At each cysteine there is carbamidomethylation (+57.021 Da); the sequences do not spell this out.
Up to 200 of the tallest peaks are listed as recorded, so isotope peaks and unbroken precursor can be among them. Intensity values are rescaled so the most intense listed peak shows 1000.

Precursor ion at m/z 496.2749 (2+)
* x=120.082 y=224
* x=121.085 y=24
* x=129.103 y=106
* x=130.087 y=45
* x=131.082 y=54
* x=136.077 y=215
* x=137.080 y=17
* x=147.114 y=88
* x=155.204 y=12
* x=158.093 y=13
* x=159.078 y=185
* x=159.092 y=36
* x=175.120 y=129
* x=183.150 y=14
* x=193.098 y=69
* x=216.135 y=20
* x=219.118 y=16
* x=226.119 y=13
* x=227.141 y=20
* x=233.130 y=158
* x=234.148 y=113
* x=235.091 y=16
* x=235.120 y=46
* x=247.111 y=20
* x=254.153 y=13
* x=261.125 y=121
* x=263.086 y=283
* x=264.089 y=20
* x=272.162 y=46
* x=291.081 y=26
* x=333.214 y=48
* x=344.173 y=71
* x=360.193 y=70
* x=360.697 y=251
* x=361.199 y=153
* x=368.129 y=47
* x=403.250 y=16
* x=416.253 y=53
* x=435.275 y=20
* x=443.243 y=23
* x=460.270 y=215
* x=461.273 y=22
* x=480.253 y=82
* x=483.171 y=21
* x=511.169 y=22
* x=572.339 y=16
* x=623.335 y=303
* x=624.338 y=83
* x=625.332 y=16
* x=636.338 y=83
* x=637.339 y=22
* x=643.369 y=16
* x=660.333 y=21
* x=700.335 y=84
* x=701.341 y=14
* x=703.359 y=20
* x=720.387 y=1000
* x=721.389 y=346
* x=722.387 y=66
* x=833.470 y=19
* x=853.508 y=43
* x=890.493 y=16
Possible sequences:
1. TGLPYVWR, probability 99%
Molecular formula: C48H70N12O11
Calculated mass: 990.5287 Da
Error: +6.6 ppm
Explained intensity: 67%
Bond coverage: 6 of 7
Precursor neutral mass: 990.535 Da
Annotation: a2 (131.082); Imm-Y (136.077); Imm-Y M+1 (137.080); y1-NH3 (158.093); b2 (159.078); Imm-W (159.092); y1 (175.120); int(PY-CO) (233.130); b3-H2O (254.153); int(PY) (261.125); b3 (272.162); y2-NH3 (344.173); int(PYV) (360.193); y5 2+ (360.697); y5 2+ M+1 (361.199); y3-NH3 (443.243); y3 (460.270); y3 M+1 (461.273); y4 (623.335); y4 M+1 (624.338); y5-NH3 (703.359); y5 (720.387); y5 M+1 (721.389); y5 M+2 (722.387); y6 (833.470); y7 (890.493)

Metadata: The sample analysed here came from Arabidopsis thaliana. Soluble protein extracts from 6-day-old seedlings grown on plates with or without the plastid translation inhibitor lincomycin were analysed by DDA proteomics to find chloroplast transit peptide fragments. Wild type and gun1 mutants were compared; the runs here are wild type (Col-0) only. Sample conditions: strain: Col-0; genotype: wild type; material: seedlings (cotyledons); treatment: lincomycin; time: 6 days after sowing; extract: soluble protein fraction. Protease: trypsin. The experiment used Q Exactive as its mass spectrometer.